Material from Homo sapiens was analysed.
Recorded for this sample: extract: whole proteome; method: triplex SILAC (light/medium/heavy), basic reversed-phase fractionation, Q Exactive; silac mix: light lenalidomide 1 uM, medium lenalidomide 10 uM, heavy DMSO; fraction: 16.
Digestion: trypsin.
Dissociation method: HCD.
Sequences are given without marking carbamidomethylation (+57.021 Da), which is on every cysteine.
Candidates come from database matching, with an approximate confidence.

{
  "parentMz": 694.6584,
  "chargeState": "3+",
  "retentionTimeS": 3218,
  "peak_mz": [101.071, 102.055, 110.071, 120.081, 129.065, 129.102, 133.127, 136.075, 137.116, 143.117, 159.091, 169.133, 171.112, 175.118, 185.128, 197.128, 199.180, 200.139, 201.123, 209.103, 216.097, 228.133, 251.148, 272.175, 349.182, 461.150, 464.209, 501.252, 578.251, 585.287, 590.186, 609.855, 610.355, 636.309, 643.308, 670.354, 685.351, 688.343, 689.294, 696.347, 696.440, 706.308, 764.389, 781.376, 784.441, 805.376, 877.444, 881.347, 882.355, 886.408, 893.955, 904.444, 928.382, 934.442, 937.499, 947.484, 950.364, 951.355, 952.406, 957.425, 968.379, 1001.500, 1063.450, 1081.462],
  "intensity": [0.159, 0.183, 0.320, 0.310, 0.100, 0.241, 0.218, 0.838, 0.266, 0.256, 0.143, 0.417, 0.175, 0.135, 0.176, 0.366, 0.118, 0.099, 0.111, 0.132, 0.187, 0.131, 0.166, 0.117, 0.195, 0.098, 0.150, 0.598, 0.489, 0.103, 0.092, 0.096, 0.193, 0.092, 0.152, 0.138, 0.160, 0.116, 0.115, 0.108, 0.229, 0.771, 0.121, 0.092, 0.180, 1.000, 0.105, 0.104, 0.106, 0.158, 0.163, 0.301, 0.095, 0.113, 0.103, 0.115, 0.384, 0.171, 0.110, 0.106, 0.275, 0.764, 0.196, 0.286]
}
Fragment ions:
175.12 y1 +R
349.18 y3 +SS
464.21 y4 +D
578.25 y5 +N
706.31 y6 +Q
805.38 y7 +V
904.44 y8 +V
1001.50 y9 +P
501.25 y9(2+)
461.15 b4
590.19 b5 +E
881.35 b7 +KY
968.38 b8 +S
1081.46 b9 +L
950.36 b8-H2O
951.36 b8-NH3
1063.45 b9-H2O
102.06 a1
169.13 internal PV-CO
197.13 internal PV
200.14 internal VQ-CO
201.12 internal SL
228.13 internal VQ
101.07 imm. Q
136.08 imm. Y
882.36 b7 13C
Putative IDs: {"[Acetyl]-SSDEEKYSLPVVQNDSSR": "confident"}
Calculated mass: 2080.9549 Da | Precursor mass error: -0.7 ppm | Cleavages seen: 12 of 17 | Source protein: Centrosomal protein POC5 (POC5, Q8NA72) | Species: Homo sapiens | Neutral mass: 2080.953 Da